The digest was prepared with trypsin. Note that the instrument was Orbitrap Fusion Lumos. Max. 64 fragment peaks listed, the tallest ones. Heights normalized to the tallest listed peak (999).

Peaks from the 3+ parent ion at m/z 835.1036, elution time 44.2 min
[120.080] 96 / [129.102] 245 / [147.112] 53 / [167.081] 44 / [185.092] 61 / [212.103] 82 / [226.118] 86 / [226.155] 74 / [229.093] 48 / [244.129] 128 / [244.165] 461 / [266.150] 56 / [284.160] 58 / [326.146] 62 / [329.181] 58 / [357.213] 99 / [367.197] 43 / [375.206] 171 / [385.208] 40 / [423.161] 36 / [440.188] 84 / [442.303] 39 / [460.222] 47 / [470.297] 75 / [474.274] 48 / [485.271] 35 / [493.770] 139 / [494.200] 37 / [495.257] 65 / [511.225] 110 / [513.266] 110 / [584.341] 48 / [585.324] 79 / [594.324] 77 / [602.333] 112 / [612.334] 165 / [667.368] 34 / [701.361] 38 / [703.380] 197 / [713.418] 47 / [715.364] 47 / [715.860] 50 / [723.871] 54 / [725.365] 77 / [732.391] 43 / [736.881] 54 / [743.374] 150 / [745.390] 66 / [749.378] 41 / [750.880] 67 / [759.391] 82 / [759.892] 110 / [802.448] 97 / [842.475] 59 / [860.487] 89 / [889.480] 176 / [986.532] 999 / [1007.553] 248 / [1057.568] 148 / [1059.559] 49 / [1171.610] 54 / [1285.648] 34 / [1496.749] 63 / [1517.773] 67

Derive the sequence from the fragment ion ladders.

For precursor m/z 835.1036 and charge 3+: neutral mass 2502.289 Da.

In the y series, reading runs from the C-terminus and begins at water plus a proton (19.018):
y1 147.112: +128.094 = K
y2 244.165: +97.053 = P
y3 375.206: +131.041 = M
y4 474.274: +99.068 = V
y(n) 602.333: +128.059 = a gap (could be Q, or A + G, in either order)
y(n) 703.380: +101.047 = T
y(n) 802.448: +99.068 = V
y(n) 889.480: +87.032 = S
y(n) 986.532: +97.052 = P
y(n) 1057.568: +71.036 = A
y(n) 1171.610: +114.042 = N
y(n) 1285.648: +114.038 = N
y(n) 1496.749: +211.101 = a gap (could be N + P, in either order)
Final y -> MH+: 1006.55 = an unread stretch

Beginning at a proton (1.007), read the b ions from the N-terminus:
b2 244.129: +243.122 = a gap (could be D + K, or R + S, in either order)
b3 357.213: +113.084 = L/I
b4 470.297: +113.084 = L/I
b5 585.324: +115.027 = D
b6 713.418: +128.094 = K
b7 860.487: +147.069 = F
b8 1007.553: +147.066 = F
b(n) 1517.773: +510.220 = an unread stretch

What the steps support is (243.122 Da)LLDKFF(211.101 Da)NNAPSVT(128.059 Da)VMPK; they leave the rest open. I and L are not distinguished.

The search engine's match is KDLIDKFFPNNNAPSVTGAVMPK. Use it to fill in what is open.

KD accounts for the 243.122 gap (calc. 243.122).
PN accounts for the 211.101 gap (calc. 211.096).
GA accounts for the 128.059 gap (calc. 128.059).
Its calculated mass is 2502.294 Da, and the precursor gives 2502.289.

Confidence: 99%
Peaks accounted for: 120.080 F immonium, 129.102 y1-18, 147.112 y1, 167.081 internal PS-18, 185.092 internal PS, 212.103 internal PN, 226.118 b2-18, 226.155 y2-18, 229.093 internal NN, 244.129 b2, 244.165 y2, 284.160 b5-18^2+, 326.146 internal PNN, 329.181 internal VTGA, 357.213 b3, 375.206 y3, 385.208 internal PSVT, 440.188 internal PNNN, 442.303 a4, 470.297 b4, 474.274 y4, 493.770 y10^2+, 511.225 internal PNNNA, 513.266 internal PSVTGA, 585.324 b5, 602.333 y6, 703.380 y7, 713.418 b6, 715.364 b12-17^2+, 715.860 b12-17^2+ 13C, 723.871 b12^2+, 750.880 b13-17^2+, 759.391 b13^2+, 759.892 b13^2+ 13C, 802.448 y8, 842.475 b7-18, 860.487 b7, 889.480 y9, 986.532 y10, 1007.553 b8, 1057.568 y11, 1171.610 y12, 1285.648 y13, 1496.749 y15, 1517.773 b13